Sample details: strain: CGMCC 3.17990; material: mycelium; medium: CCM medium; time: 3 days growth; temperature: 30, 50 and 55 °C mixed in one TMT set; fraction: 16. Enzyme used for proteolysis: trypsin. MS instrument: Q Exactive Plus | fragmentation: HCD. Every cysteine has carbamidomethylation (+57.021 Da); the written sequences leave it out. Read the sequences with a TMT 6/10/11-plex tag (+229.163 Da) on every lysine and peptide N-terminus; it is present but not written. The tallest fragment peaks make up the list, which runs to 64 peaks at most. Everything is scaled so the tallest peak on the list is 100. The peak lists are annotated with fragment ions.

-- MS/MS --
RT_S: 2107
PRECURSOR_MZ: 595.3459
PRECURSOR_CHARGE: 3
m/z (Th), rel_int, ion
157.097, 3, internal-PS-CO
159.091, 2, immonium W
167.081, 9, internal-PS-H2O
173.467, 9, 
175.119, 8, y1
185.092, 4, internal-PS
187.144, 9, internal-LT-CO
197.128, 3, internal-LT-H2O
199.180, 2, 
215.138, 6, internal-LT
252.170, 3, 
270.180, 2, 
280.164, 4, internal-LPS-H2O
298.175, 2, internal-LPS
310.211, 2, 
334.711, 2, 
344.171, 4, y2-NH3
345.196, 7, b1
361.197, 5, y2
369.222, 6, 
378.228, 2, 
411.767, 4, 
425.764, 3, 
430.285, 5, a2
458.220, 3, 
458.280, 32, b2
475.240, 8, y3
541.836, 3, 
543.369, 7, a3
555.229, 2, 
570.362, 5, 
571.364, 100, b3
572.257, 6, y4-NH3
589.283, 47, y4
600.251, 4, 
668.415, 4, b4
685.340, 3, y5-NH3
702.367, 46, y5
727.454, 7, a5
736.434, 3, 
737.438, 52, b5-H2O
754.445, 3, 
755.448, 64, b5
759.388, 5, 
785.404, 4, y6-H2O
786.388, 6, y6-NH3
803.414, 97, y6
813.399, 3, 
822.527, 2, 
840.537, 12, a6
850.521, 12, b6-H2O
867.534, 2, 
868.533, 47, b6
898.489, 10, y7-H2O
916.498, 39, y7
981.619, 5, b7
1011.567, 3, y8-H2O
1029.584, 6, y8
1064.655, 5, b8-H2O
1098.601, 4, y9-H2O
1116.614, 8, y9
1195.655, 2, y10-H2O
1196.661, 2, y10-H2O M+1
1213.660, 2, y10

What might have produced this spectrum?
DLLPSLLTLNNWR, 99%